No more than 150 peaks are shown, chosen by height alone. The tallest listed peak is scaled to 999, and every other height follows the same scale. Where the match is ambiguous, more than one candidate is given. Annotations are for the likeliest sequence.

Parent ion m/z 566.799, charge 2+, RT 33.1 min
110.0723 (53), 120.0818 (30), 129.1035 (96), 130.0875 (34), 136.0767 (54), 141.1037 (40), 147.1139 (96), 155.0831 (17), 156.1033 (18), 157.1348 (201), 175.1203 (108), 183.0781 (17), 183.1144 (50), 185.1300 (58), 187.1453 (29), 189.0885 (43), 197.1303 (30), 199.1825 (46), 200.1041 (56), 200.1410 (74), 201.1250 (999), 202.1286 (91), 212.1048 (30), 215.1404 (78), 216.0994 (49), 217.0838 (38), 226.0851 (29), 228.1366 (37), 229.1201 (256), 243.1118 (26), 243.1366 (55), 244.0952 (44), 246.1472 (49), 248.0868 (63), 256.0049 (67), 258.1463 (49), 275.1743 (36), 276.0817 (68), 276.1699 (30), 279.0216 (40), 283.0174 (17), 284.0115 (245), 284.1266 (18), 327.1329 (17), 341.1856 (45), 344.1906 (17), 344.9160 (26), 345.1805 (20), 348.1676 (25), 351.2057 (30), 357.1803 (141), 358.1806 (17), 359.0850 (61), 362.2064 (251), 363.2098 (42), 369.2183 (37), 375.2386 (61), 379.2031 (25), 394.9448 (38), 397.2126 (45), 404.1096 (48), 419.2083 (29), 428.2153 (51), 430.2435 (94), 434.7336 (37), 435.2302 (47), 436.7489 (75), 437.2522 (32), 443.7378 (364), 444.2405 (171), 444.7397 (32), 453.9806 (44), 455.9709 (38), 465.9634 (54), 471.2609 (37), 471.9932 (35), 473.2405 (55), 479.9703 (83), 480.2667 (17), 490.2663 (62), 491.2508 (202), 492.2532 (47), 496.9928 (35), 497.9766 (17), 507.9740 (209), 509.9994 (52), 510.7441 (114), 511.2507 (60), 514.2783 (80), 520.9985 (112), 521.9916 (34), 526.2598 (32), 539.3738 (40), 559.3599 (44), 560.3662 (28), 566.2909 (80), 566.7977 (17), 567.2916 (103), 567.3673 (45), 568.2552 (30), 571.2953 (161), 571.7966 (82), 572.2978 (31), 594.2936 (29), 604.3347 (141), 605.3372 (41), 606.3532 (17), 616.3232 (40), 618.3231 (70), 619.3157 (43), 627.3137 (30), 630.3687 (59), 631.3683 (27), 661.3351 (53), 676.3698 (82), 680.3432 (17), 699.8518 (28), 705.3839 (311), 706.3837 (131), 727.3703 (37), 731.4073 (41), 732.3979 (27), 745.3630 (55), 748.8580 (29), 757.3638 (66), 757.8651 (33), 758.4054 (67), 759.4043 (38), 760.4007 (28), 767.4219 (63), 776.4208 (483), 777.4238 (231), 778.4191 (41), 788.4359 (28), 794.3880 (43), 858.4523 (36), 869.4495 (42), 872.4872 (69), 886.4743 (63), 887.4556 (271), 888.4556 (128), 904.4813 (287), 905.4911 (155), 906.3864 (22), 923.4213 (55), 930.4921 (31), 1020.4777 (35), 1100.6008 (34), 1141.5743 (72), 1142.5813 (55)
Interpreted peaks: 129.10 -> y1-H2O, 130.09 -> y1-NH3, 147.11 -> y1, 187.15 -> int(TL-CO), 189.09 -> int(ES-CO), 197.13 -> int(TL-H2O), 200.10 -> int(QA), 201.13 -> a2, 202.13 -> a2 iso1, 215.14 -> int(TL), 216.10 -> int(SQ), 217.08 -> int(ES), 229.12 -> b2, 243.14 -> int(LE), 258.15 -> y2-NH3, 275.17 -> y2, 345.18 -> y3-NH3, 357.18 -> b3, 358.18 -> b3 iso1, 362.21 -> y3, 363.21 -> y3 iso1, 428.22 -> b4, 443.74 -> y8-H2O²⁺, 444.24 -> y8-H2O²⁺ iso1, 444.74 -> y8-H2O²⁺ iso2, 473.24 -> y4-H2O, 491.25 -> y4, 492.25 -> y4 iso1, 566.80 -> prec²⁺, 604.33 -> y5, 605.34 -> y5 iso1, 705.38 -> y6, 706.38 -> y6 iso1, 758.41 -> y7-H2O, 759.40 -> y7-H2O iso1, 760.40 -> y7-H2O iso2, 776.42 -> y7, 777.42 -> y7 iso1, 886.47 -> y8-H2O, 887.46 -> y8-NH3, 888.46 -> y8-NH3 iso1, 904.48 -> y8, 905.49 -> y8 iso1
Hits: {"N[Deamidated]IQATLESQK": "confident, 99%"}
Elemental formula: C47H81N13O19
Bonds covered: 8 of 9
Taxon: Homo sapiens
Order not fixed by the main ion series: N1-I2

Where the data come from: Organism: Homo sapiens. The proteins underwent trypsin digestion. MS/MS fragmentation: HCD.